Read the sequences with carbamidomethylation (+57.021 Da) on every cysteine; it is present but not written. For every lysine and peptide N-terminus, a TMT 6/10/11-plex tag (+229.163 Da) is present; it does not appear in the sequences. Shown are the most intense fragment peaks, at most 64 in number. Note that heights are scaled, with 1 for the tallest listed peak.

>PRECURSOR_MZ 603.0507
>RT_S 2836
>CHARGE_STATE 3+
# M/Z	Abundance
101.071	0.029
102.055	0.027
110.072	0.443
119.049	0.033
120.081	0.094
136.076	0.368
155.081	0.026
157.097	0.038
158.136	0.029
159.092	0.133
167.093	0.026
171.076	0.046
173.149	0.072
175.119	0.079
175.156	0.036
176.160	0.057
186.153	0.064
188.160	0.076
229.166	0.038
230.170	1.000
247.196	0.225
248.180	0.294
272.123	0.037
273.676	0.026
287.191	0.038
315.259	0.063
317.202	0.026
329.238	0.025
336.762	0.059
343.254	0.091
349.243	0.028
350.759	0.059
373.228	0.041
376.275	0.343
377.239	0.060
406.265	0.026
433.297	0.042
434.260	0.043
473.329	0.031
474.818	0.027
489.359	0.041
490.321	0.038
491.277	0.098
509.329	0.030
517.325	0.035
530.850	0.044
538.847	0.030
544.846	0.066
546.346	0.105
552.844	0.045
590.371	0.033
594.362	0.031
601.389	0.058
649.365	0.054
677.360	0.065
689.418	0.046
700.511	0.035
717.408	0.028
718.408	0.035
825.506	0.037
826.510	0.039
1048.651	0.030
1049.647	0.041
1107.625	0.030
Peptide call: LKP[+15.9949]YGALVDK
ID confidence: unlikely
Neutral mass: 1806.130 Da
Peaks accounted for: 136.076 -> Imm-Y | 230.170 -> tag ion | 315.259 -> a1 | 343.254 -> b1 | 350.759 -> b2^2 | 376.275 -> y1 | 517.325 -> b5^2 | 552.844 -> b6^2 | 590.371 -> y3 | 700.511 -> b2 | 1107.625 -> y8

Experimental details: The sample comes from Homo sapiens. Lenticule stroma pooled, SDT lysis, FASP trypsin digestion, TMT labelling (6 channels), high-pH reversed-phase fractionation; nano-LC C18, Q Exactive positive mode, data-dependent top-10 HCD. The sample: run type: fraction series; material: corneal stroma tissue (surgical lenticule); clinical group: myopia; tmt channels: low myopia (3 pools) and high myopia (3 pools); fraction: fraction 14. The digesting enzyme was trypsin. Instrument: Q Exactive; fragmentation: HCD.